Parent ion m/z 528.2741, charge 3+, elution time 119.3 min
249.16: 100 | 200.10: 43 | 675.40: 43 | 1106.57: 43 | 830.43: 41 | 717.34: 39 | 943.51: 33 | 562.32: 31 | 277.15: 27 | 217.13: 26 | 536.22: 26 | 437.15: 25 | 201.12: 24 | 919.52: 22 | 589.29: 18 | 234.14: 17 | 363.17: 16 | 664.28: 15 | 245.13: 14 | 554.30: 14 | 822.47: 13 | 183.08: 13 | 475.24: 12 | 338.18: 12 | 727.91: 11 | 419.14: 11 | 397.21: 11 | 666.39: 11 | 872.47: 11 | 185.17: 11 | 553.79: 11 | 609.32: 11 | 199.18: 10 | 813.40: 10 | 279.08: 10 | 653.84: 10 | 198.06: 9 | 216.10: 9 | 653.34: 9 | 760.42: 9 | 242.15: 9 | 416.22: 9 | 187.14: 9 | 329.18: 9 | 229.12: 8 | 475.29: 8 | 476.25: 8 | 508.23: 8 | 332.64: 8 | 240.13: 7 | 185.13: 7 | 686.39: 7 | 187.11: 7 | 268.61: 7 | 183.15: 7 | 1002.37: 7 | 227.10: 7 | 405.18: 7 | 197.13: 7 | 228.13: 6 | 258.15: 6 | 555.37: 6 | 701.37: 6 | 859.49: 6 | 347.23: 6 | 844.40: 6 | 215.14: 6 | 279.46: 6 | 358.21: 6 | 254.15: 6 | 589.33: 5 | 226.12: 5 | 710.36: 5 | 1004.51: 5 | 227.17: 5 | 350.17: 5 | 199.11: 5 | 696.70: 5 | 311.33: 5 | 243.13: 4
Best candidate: M[+15.9949]MSAVQPFISGAISK 55% / MM[+15.9949]SAVQPFISGAISK 35%
The site of the modification is ambiguous.
Protein match: Vitamin B12-dependent ribonucleotide reductase (CT0578, Q8KEV4)
Protein's organism: Chlorobaculum tepidum
Interpreted peaks for the first candidate:
y4-17^2	201.12
internal SGA	216.10
y2	234.14
internal SAV-18	240.13
internal GAI	242.15
internal SAV	258.15
b2	279.08
internal ISGA	329.18
y3	347.23
internal PFI	358.21
b4-18	419.14
b4	437.15
y5	475.29
a5	508.23
b5	536.22
y6	562.32
b6	664.28
y7	675.40
y8	822.47
b8-64	844.40
y9	919.52
Likely interfering peptide: YIAQYLLQNHYR/3 at m/z 527.94, with b2 277.15, y2 338.18, y3 475.24, b4 476.25, y4 589.29, y5 717.34, y6 830.43, y7 943.51, y8 1106.57

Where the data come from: The sample was prepared from Chlorobaculum tepidum TLS. Digestion enzyme: trypsin. Fragmentation type: HCD.